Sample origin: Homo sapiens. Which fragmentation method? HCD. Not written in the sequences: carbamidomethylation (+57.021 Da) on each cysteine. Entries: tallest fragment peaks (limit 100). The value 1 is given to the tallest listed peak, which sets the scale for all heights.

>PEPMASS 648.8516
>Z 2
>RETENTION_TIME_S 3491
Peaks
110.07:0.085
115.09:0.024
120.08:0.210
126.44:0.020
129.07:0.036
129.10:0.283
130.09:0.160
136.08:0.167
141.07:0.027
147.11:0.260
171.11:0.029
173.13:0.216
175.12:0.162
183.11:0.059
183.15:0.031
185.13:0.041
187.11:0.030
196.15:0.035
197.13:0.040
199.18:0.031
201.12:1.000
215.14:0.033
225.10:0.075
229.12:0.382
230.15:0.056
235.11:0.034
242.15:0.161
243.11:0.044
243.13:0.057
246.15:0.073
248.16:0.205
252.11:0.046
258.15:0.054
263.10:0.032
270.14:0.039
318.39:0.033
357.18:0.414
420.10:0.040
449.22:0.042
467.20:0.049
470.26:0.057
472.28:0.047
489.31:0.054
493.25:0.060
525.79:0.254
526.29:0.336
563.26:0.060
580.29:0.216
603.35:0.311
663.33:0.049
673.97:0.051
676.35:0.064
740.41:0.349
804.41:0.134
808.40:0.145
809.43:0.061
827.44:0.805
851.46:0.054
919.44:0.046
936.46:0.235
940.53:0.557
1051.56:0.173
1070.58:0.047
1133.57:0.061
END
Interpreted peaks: 147.11 [y1 +K], 248.16 [y2 +T], 489.31 [y4 +QL], 603.35 [y5 +N], 740.41 [y6 +H], 827.44 [y7 +S], 940.53 [y8 +L], 229.12 [b2 +DL], 357.18 [b3 +Q], 470.26 [b4 +L], 808.40 [b7 +SHN], 936.46 [b8 +Q], 129.10 [y1-H2O], 130.09 [y1-NH3], 230.15 [y2-H2O], 472.28 [y4-NH3], 809.43 [y7-H2O], 1051.56 [y9-NH3], 525.79 [y9-H2O^2], 526.29 [y9-NH3^2], 676.35 [b6-H2O], 919.44 [b8-NH3], 1133.57 [b10-NH3], 201.12 [a2], 197.13 [internal LT-H2O], 215.14 [internal LT], 225.10 [internal SH], 242.15 [internal LQ], 243.11 [internal NQ], 252.11 [internal HN], 467.20 [internal SHNQ], 493.25 [internal HNQL], 110.07 [immonium H]
Peptide candidates:
* DLQLSHNQLTK (confidence 0.99)
Modified residues: none
Formula: C55H93N17O19
Theoretical neutral mass: 1295.6834 Da
Intensity explained: 76%
Order not fixed by the main ion series: D1-L2